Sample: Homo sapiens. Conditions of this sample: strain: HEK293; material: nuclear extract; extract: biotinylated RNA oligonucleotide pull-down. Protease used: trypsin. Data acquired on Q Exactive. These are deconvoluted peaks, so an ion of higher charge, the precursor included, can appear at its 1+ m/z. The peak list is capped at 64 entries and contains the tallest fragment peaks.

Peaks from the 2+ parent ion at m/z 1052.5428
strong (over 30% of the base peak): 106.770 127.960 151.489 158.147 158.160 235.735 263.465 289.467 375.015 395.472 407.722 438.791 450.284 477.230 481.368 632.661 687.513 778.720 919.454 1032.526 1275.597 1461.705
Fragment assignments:
477.230,y4
919.454,y8
1032.526,y9 +L
1275.597,y11 +NE
1461.705,y13 +SV
Proposed sequence: VLSLETSVNELNSQLNESK, 90%
Error: +0.7 ppm; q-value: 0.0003; Protein: Early endosome antigen 1 (EEA1, Q15075); Order not fixed by the main ion series: V1-T6, S7-V8, N9-E10, N12-L15, N16-K19